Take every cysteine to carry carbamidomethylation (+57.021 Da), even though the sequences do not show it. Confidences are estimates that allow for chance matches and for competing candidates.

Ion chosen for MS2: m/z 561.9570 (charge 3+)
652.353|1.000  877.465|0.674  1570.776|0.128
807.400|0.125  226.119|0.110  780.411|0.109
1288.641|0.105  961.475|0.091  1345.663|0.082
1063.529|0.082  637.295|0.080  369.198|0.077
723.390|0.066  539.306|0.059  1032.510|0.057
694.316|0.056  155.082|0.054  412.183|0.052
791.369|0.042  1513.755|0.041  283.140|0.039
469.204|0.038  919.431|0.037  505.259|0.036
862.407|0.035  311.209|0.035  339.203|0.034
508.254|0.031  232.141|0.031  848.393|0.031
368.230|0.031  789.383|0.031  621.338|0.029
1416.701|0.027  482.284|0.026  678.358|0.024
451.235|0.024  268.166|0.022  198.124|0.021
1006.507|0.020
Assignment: IGPAGPQGEPGAP[Oxidation]GIHGR
Probability correct: 90%
Mods: oxidation on P13
Cleavages seen: 15 of 17
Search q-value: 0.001
Protein match: Collagen alpha-1(IV) chain (LOC113501210, A0A7E5WBL6)
Precursor neutral mass: 1682.849 Da
Residues the ladder does not order: P6-Q7, G17-R18
Assignments: 232.141 [y2+], 369.198 [y3+], 482.284 [y4+], 539.306 [y5+], 652.353 [y6+], 723.390 [y7+], 780.411 [y8+], 877.465 [y9+], 1006.507 [y10+], 1063.529 [y11+], 1288.641 [y13+], 1345.663 [y14+], 1416.701 [y15+], 1513.755 [y16+], 505.259 [y16+++], 1570.776 [y17+], 268.166 [b3+], 339.203 [b4+], 621.338 [b7+], 678.358 [b8+], 807.400 [b9+], 961.475 [b11+], 1032.510 [b12+], 789.383 [b9-H2O+], 311.209 [a4+], 155.082 [internal-GP], 198.124 [internal-PQ-CO], 226.119 [internal-PQ], 283.140 [internal-GPQ], 412.183 [internal-PQGE], 508.254 [internal-PAGPQG]

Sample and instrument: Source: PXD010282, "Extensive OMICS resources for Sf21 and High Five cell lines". Species listed for the study: Spodoptera frugiperda and Trichoplusia ni. Recorded for this sample: strain: High Five; material: cells; extract: tryptic peptides, high pH reversed-phase prefractionated; method: MaxQuant Andromeda peak list, HCD FTMS. Protein cleavage by trypsin. The software merged each recognised isotope cluster into one peak at charge 1.